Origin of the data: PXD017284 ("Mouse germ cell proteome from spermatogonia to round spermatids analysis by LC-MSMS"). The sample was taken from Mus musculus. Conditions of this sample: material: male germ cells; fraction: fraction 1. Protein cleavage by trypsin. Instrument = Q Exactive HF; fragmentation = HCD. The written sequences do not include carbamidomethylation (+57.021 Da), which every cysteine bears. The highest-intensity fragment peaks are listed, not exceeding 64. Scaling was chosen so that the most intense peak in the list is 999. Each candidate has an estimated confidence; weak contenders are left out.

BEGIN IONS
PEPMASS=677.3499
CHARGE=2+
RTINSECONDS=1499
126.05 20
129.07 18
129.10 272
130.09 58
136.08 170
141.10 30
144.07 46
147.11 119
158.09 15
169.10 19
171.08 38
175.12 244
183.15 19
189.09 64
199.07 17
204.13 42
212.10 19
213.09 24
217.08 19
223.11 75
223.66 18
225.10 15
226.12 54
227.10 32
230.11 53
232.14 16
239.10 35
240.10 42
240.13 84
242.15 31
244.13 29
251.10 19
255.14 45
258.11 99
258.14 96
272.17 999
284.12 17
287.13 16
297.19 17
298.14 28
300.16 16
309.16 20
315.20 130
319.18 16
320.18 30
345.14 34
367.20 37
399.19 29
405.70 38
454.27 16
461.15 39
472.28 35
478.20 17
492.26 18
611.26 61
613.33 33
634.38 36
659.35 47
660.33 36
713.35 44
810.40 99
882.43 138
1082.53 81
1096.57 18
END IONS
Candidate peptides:
  KETLPEATPDPR, 0.90
Theoretical neutral mass: 1352.6936 Da
Mass error: -6.2 ppm
Share of listed intensity explained: 47%
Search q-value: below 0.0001
Protein: Meiotic recombination protein REC8 homolog (Rec8, Q8C5S7)
Residues: 170-181
Identified fragments: 175.12 = y1, 272.17 = y2, 882.43 = y8, 1096.57 = y10, 258.14 = b2, 472.28 = b4, 1082.53 = b10, 158.09 = y1-NH3, 255.14 = y2-NH3, 240.13 = b2-H2O, 454.27 = b4-H2O, 213.09 = internal PD, 227.10 = internal PE, 298.14 = internal PEA, 399.19 = internal PEAT, 611.26 = internal PEATPD